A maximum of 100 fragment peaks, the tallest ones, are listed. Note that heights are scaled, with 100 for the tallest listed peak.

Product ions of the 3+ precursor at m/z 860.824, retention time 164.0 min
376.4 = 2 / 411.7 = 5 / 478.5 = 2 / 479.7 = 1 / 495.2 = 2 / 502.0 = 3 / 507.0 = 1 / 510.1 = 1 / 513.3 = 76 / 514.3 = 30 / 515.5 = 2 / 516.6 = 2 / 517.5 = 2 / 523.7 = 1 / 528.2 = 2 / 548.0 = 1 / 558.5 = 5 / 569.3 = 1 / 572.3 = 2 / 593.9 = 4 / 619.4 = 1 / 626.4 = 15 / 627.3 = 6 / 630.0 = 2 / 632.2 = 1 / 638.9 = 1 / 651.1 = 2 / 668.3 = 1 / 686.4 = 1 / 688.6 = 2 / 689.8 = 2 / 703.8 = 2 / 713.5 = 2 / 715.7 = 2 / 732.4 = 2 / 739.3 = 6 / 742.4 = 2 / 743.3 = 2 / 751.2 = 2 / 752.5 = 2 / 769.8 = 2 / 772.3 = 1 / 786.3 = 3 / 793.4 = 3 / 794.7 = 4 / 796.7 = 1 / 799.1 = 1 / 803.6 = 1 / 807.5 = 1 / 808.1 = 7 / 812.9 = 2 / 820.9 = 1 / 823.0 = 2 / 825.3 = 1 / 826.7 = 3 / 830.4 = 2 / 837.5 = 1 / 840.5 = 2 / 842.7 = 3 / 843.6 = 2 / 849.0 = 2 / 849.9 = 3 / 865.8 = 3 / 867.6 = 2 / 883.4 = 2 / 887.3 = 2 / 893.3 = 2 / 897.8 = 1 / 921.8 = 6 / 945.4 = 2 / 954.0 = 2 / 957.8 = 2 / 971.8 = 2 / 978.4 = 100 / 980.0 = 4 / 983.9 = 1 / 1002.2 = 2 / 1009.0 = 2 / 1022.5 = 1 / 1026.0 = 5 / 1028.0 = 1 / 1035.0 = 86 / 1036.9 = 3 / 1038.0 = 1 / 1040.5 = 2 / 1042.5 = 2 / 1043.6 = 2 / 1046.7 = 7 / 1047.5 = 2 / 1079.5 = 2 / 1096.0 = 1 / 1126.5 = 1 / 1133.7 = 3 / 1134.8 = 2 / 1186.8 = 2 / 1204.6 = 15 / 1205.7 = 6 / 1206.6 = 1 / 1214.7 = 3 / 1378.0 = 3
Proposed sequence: (tmt)-SLAAGSGDSASAPSLLVQLLPQLR
Est. probability: 90%
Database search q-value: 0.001; Taxon: Paratrimastix pyriformis; Measured neutral mass: 2579.450 Da
Matched peaks: {"513.3": "y4", "514.3": "y4 isotope", "626.4": "y5", "627.3": "y5 isotope", "808.1": "b16++", "867.6": "y7", "978.4": "b19++", "1035.0": "b20++", "1046.7": "b10", "1047.5": "b10 isotope", "1133.7": "b11", "1134.8": "b11 isotope", "1204.6": "b12", "1205.7": "b12 isotope"}

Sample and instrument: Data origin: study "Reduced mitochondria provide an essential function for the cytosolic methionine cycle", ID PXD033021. Organism: Paratrimastix pyriformis. Recorded for this sample: material: cells; tmt channels: differential centrifugation subcellular fractions (LOPIT). Protease: trypsin. How were the spectra acquired? On Orbitrap Fusion, using CID. MS2 resolution: low (0.5 m/z tolerance).